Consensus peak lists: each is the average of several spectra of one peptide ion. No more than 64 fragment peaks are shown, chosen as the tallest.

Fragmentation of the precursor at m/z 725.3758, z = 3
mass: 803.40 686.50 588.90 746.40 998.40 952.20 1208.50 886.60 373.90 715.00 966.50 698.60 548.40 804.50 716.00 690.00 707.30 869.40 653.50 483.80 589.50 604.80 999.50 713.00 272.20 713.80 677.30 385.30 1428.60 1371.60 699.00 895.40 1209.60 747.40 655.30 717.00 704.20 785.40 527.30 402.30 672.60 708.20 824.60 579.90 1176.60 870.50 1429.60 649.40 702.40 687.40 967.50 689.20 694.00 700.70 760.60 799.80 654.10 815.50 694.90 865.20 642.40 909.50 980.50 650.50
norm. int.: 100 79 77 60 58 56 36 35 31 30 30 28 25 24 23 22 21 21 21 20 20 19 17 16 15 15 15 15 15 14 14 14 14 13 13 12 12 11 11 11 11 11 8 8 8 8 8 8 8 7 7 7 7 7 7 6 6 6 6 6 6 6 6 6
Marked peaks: 272.20: y2, 385.30: y3, 649.40: y5, 746.40: y6, 373.90: y6^2, 803.40: y7, 402.30: y7^2, 966.50: y8, 483.80: y8^2, 1176.60: y10, 588.90: y10^2, 653.50: y11^2, 760.60: y13^2, 824.60: y14^2, 909.50: y16^2, 527.30: b6, 655.30: b7, 869.40: b9, 998.40: b10, 1208.50: b12, 604.80: b12^2, 1371.60: b13, 686.50: b13^2, 1428.60: b14, 715.00: b14^2, 895.40: b17^2, 952.20: b18^2, 785.40: y7-H2O, 579.90: y10-H2O^2, 694.00: y12-H2O^2, 815.50: y14-H2O^2, 980.50: b10-H2O, 677.30: b13-H2O^2, 886.60: b17-H2O^2, 548.40: b11^2 or y4, 747.40: y6 M+1, 804.50: y7 M+1, 870.50: b9 M+1, 967.50: y8 M+1, 999.50: b10 M+1, 1209.60: b12 M+1, 1429.60: b14 M+1
Leading candidate: VAGEAVQDVEPLYGPTYLPR [near certain]
Monoisotopic mass: 2173.1055 Da; Share of listed intensity explained: 78%; Bonds covered: 11 of 19; Protein: Sulfite reductase [NADPH] subunit beta (sir1, Q1K9C2); Location: 1081-1100; Taxon: Schizosaccharomyces pombe; Residues the ladder does not order: V1-E4, A5-V6, D8-V9, P11-L12, T16-Y17, P19-R20

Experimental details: Sample source (organism): Schizosaccharomyces pombe. Precursors were fragmented using CID. Fragment m/z values are accurate only to about 0.5.